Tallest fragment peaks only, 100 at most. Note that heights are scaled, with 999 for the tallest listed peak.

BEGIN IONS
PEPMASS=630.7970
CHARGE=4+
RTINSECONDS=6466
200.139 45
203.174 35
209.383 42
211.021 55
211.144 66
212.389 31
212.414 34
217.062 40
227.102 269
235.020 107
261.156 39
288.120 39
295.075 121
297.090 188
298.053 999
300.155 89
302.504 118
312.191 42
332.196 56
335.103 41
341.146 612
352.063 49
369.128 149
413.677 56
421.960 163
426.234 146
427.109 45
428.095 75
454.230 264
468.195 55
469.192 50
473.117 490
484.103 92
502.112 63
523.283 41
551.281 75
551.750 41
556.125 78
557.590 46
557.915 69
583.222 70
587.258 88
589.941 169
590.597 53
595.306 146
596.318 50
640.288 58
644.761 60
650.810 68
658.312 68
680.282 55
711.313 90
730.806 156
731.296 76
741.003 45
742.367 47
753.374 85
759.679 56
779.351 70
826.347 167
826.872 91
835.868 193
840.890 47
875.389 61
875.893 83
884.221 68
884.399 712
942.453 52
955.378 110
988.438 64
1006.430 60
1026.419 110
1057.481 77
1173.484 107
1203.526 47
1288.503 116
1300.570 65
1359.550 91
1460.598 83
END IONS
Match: DAIPENLPPLTADFAEDKDVC(cys)K (prob. 90%)
Modifications: cysteinylation on C21
Elemental formula: C108H170N26O39S2
Monoisotopic mass: 2519.1560 Da
Precursor mass error: +1.2 ppm
Matched intensity: 49%
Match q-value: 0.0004
Protein: Albumin (ALB, P02769)
Location: 319-340
Organism: Bos taurus
Precursor neutral mass: 2519.159 Da
Residues the ladder does not order: D1-I3, P4-N6, P9-L10, C21-K22
Labelled peaks: 369.128 (y2), 468.195 (y3), 583.222 (y4), 711.313 (y5), 826.347 (y6), 413.677 (y6++), 955.378 (y7), 1026.419 (y8), 1173.484 (y9), 587.258 (y9++), 1288.503 (y10), 644.761 (y10++), 1359.550 (y11), 680.282 (y11++), 1460.598 (y12), 730.806 (y12++), 835.868 (y14++), 557.590 (y14+++), 884.399 (y15++), 589.941 (y15+++), 741.003 (y19+++), 300.155 (b3), 640.288 (b6), 753.374 (b7), 469.192 (y7-H2O++), 826.872 (y14-H2O++), 875.389 (y15-H2O++), 875.893 (y15-NH3++), 288.120 (int. TAD), 312.191 (int. PLT), 341.146 (int. PEN), 454.230 (int. IPEN), 551.281 (int. PENLP), 595.306 (int. PPLTAD)

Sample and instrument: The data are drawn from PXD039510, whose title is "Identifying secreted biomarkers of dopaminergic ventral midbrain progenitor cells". The material is from Homo sapiens. Sample details: method: label-free LC-MS/MS, Q Exactive HF-X. Cleavage enzyme: trypsin. Note that fragmentation was by HCD.